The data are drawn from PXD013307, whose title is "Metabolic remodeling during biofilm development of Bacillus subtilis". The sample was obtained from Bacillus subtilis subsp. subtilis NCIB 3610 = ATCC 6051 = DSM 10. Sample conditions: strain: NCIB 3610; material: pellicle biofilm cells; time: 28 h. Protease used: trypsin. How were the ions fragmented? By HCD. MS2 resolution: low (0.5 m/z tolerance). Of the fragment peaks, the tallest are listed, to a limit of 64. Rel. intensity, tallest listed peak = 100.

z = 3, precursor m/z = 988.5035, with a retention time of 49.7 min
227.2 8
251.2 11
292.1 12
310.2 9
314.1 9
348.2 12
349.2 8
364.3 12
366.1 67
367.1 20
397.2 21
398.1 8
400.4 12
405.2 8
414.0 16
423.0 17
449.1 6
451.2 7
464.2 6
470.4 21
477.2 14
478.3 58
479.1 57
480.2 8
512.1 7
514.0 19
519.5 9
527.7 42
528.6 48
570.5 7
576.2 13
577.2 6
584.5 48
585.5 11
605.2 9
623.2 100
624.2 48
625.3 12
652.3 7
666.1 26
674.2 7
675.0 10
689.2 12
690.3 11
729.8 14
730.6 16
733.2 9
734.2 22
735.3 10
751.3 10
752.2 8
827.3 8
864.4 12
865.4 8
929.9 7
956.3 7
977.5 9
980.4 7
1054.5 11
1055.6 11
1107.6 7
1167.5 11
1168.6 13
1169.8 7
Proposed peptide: DLHLPNHQVLYQLGNDELLQPESYK (prob. 99%)
Monoisotopic mass: 2962.4825 Da; Precursor mass error: +2.1 ppm; Cleavages seen: 14 of 24; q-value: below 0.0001; From protein: Asparagine synthetase [glutamine-hydrolyzing] 2 (asnH, P42113); Protein's organism: Bacillus subtilis; Precursor neutral mass: 2962.489 Da
Identified fragments:
  292.1 y2-H2O
  310.2 y2
  366.1 b3
  367.1 b3 M+1
  397.2 y3
  398.1 y3 M+1
  451.2 a4
  478.3 b8 2+
  527.7 b9 2+
  576.2 b5
  577.2 b5 M+1
  584.5 b10 2+
  605.2 y5-H2O
  623.2 y5
  624.2 y5 M+1
  729.8 b12 2+
  751.3 y6
  827.3 b7
  864.4 y7
  865.4 y7 M+1
  929.9 b16 2+
  977.5 y8
  1054.5 b9
  1167.5 b10